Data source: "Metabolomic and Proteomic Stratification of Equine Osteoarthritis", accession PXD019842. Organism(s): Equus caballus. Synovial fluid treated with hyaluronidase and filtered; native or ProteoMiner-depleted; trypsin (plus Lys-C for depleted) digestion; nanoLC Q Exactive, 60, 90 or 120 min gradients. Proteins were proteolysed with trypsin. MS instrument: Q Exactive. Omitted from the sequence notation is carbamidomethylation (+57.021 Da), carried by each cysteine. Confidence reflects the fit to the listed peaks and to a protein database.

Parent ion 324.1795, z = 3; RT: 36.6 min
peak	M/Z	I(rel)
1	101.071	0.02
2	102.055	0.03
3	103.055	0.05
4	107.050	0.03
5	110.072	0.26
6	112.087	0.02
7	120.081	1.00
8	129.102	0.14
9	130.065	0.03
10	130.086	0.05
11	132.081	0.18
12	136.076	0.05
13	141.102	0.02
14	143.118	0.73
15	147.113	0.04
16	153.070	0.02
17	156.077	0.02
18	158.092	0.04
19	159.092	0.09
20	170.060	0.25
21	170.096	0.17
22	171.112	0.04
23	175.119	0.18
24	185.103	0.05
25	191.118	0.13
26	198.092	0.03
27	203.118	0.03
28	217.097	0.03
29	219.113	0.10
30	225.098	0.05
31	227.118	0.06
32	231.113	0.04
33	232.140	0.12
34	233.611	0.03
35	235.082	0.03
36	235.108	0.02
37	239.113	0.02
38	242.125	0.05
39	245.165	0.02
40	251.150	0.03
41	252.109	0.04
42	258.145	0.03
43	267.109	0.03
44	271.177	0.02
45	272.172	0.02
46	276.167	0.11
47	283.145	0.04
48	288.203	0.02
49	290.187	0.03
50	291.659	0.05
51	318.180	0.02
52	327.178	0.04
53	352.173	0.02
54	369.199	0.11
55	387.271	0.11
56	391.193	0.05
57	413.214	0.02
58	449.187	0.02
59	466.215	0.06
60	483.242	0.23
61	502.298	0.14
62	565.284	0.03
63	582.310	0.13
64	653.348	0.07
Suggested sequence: KLM[Oxidation]VGHNR
Confidence in the match: probable
Elemental formula: C40H71N15O11S; Monoisotopic mass: 969.5178 Da; Error: -1.2 ppm; Intensity explained: 20%; Bonds covered: 3 of 7; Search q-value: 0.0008; From protein: PH domain leucine-rich repeat-containing protein phosphatase 2 (PHLPP2, F6SIU1); Protein positions: 582-589; Order taken from the database: K1-M3, G5-N7
Fragment assignments:
m/z 175.119: y1 +R
m/z 483.242: y4 +GHN
m/z 242.125: y4++
m/z 582.310: y5 +V
m/z 291.659: y5++
m/z 158.092: y1-NH3
m/z 466.215: y4-NH3
m/z 233.611: y4-NH3++
m/z 565.284: y5-NH3
m/z 283.145: y5-NH3++
m/z 318.180: parent-H2O+++
m/z 110.072: immonium H
m/z 112.087: immonium R-NH3